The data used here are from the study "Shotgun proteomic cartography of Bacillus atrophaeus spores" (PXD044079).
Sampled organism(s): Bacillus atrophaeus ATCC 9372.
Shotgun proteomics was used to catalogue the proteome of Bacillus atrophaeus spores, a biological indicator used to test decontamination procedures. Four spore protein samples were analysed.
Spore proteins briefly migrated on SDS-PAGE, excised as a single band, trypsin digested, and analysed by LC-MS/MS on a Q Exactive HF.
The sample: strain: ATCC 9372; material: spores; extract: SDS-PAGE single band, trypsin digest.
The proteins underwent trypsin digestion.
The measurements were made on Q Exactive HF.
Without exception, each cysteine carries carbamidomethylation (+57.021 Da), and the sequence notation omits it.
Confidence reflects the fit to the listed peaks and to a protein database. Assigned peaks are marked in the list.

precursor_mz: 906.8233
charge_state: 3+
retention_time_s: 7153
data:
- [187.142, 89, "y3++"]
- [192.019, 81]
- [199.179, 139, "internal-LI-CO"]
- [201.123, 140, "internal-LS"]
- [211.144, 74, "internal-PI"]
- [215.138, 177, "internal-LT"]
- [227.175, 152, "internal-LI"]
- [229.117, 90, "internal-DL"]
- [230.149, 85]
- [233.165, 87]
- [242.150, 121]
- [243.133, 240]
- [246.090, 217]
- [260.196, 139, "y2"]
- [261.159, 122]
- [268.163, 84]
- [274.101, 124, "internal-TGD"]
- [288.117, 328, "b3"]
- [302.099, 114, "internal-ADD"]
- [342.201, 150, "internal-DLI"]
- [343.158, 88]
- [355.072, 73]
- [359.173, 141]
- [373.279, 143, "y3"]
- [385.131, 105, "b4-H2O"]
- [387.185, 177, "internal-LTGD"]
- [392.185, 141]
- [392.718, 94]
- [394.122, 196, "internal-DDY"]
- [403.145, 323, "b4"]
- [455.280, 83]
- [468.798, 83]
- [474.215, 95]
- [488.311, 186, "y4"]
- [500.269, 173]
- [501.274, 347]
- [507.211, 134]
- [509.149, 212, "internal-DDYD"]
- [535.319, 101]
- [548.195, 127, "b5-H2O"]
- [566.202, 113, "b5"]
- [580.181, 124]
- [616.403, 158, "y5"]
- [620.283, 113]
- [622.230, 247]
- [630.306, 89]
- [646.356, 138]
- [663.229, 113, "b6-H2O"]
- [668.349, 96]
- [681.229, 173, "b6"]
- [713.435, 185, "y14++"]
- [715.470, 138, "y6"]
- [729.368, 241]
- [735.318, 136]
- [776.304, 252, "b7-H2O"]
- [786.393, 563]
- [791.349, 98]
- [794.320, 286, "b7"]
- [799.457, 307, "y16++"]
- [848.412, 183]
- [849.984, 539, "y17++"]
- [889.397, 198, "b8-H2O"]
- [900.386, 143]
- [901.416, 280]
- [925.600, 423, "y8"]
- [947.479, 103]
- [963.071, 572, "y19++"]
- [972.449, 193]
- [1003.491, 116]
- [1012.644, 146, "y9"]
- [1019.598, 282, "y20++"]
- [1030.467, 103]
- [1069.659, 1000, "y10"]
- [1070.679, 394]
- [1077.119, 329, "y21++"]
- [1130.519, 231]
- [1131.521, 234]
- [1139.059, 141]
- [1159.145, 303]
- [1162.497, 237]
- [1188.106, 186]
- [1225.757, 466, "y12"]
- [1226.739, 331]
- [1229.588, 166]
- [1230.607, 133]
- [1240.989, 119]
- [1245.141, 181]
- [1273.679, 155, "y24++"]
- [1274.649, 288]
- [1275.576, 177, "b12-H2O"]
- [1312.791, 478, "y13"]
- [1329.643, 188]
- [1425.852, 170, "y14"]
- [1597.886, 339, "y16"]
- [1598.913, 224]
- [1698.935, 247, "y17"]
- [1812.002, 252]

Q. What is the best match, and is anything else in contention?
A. TADDYDLILTGDLSGVGSPIVKDLLK (prob. 0.99)

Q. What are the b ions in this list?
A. b3, b4, b5, b6 and b7.

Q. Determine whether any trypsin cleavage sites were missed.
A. 1, after K22.